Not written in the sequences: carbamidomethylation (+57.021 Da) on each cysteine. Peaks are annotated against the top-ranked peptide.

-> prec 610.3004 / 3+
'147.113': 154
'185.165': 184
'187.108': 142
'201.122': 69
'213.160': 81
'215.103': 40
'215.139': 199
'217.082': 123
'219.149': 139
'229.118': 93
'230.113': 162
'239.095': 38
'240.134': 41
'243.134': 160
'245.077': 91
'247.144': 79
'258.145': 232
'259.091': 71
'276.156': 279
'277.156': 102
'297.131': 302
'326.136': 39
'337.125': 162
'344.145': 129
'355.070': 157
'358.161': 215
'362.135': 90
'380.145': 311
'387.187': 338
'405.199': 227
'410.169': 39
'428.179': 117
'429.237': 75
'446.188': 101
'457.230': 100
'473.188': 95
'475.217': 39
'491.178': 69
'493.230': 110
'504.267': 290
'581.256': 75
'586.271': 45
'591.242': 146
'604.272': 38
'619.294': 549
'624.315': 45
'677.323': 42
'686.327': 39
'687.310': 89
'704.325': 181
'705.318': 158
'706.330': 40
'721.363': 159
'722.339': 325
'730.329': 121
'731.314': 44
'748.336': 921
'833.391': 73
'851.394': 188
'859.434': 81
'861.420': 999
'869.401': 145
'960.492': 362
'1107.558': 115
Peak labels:
147.113,y1 +K
276.156,y2 +E
405.199,y3 +E
504.267,y4 +V
619.294,y5 +D
748.336,y6 +E
861.420,y7 +L
960.492,y8 +V
1107.558,y9 +F
230.113,b2 +TQ
446.188,b4 +SE
722.339,b6 +YL
869.401,b7 +F
258.145,y2-H2O
387.187,y3-H2O
730.329,y6-H2O
731.314,y6-NH3
428.179,b4-H2O
591.242,b5-H2O
704.325,b6-H2O
851.394,b7-H2O
185.165,internal VL-CO
187.108,internal DV-CO
201.122,internal VE-CO
213.160,internal VL
215.103,internal DV
215.139,internal LE-CO
217.082,internal SE
219.149,internal FV-CO
229.118,internal VE
243.134,internal LE
245.077,internal ED
247.144,internal FV
259.091,internal EE
277.156,internal YL
326.136,internal EDV-H2O
344.145,internal EDV
358.161,internal LED
362.135,internal SEY-H2O
380.145,internal SEY
457.230,internal VLED
473.188,internal EDVE
493.230,internal SEYL
Putative peptide: TQSEYLFVLEDVEEK
Assignment confidence: 0.99
Alternatives: none
Theoretical neutral mass: 1827.8778 Da
Mass error: +0.8 ppm
Bond coverage: 11 of 14
Species: Bdellovibrio bacteriovorus
Stretches of unproven order: T1-Q2, S3-E4, Y5-L6

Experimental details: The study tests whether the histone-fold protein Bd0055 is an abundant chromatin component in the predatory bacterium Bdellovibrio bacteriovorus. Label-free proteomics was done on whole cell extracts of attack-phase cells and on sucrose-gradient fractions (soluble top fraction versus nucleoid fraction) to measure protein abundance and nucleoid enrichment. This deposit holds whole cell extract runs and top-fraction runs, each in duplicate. Recorded for this sample: organism: Bdellovibrio bacteriovorus; material: cells; extract: whole cell extract; method: Q Exactive, HCD, 120 min gradient. Cleaved with trypsin. Fragmentation mode: HCD.